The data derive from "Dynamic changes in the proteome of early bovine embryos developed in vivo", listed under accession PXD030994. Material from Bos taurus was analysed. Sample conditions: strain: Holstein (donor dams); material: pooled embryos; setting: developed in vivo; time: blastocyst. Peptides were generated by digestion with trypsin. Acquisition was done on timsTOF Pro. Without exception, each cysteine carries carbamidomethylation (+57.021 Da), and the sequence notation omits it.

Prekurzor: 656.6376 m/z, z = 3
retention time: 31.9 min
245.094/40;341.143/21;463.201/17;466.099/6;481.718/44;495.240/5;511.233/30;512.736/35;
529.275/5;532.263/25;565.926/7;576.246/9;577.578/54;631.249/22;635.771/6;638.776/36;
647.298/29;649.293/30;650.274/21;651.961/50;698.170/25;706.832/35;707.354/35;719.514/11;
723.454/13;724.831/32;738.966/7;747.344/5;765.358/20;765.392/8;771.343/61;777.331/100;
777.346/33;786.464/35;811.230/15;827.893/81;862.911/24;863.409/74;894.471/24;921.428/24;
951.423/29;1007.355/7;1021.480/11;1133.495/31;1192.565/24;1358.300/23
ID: NEAIQAAHDAVAQEGQCR
Confidence in the match: good
Precursor error: -0.3 ppm; Share of listed intensity explained: 22%; Bond coverage: 8 of 17; Neutral mass: 1966.891 Da; Residues whose order the peaks leave open: N1-E2, A3-Q5, D9-A10, V11-A12, Q13-E14, Q16-R18
Annotated peaks:
777.331 → y6
706.832 → y13^2
724.831 → b14^2
1133.495 → y10
511.233 → b10^2
862.911 → y16^2
463.201 → y3
1021.480 → b10
635.771 → y11^2